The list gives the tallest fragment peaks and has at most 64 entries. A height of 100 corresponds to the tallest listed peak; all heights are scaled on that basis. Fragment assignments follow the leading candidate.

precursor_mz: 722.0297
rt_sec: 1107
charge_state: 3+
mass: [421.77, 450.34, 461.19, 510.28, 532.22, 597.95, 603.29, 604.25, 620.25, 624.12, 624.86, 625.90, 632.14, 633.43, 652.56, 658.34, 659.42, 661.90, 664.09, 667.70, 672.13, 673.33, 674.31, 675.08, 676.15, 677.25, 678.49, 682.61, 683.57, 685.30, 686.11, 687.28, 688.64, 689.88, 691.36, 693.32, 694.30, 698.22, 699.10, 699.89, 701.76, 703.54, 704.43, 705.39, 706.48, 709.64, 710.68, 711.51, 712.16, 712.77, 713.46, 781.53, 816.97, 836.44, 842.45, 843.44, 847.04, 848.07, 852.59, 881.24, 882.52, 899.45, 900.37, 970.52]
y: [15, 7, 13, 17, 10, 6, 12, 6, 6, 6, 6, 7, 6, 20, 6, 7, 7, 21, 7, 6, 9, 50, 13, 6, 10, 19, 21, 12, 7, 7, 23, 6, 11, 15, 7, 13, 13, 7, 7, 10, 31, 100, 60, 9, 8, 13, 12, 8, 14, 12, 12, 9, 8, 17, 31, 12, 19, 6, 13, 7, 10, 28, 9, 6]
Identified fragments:
461.19 → y(5)
532.22 → y(6)
597.95 → b(14)++
603.29 → y(7)
604.25 → y(7) M+1
661.90 → b(16)++
677.25 → y(17)++
701.76 → b(17)-H2O++ or b(17)-NH3++
816.97 → b(20)++
842.45 → y(10)
843.44 → y(10) M+1
847.04 → y(21)++
852.59 → b(21)++
882.52 → y(22)++ or b(10)
899.45 → y(11)
900.37 → y(11) M+1
970.52 → y(12)
Leading candidate: AEAEAGGKPASGPAAGPAAAAGSAAR
Confidence in the match: 90%
Calculated mass: 2163.0669 Da; Protein match: Splicing factor YJU2 (CHLRE_17g741100v5, A0A2K3CRS2); Location: 284-309; Protein's organism: Chlamydomonas reinhardtii; Residues the ladder does not order: A1-A5, G6-P9, A10-A14, P17-A19, G22-R26

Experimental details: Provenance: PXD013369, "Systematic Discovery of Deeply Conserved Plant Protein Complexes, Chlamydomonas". Species of origin: Chlamydomonas reinhardtii. Sample conditions: run type: fraction series; material: whole cells; fraction: 50. The peptides result from digestion with trypsin. Fragmentation = CID. Fragments were measured at unit resolution, so match them within 0.5 m/z.